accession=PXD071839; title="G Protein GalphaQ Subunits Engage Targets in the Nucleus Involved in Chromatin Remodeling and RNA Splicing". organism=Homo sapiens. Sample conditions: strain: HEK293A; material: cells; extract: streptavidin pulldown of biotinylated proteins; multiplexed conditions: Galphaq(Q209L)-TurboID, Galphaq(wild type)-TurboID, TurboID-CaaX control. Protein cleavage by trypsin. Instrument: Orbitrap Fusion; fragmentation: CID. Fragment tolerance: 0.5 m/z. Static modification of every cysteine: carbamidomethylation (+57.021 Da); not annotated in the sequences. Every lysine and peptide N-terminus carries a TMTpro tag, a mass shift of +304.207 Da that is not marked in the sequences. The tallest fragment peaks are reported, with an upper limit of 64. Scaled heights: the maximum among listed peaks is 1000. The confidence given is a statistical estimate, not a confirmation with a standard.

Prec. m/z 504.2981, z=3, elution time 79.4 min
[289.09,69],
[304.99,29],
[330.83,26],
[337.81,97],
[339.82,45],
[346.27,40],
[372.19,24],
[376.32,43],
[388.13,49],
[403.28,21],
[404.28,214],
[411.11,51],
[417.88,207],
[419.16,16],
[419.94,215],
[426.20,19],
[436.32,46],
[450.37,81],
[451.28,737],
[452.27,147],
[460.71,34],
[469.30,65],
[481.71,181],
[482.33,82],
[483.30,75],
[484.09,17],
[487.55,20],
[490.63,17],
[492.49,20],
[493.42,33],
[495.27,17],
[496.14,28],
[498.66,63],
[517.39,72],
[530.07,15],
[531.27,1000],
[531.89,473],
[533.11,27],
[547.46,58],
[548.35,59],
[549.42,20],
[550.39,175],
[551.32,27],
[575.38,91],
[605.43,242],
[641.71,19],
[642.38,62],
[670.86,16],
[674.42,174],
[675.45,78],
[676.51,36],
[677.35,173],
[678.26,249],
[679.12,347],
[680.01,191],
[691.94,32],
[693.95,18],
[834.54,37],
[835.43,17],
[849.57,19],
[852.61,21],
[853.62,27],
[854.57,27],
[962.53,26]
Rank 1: IEMPGEVK - very likely, 95%
Calculated mass: 1509.8722 Da; Bond coverage: 5 of 7; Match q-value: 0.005; Protein match: Retinal dehydrogenase 2 (ALDH1A2, O94788); Protein positions: 6-13; Organism: Homo sapiens; Observed mass: 1509.872 Da
Peak labels: 531.27: b7 2+, 451.28: y1, 679.12: y3, 678.26: b3, 680.01: y3 M+1, 481.71: b6 2+, 550.39: y2, 452.27: y1 M+1, 388.13: b4 2+, 551.32: y2 M+1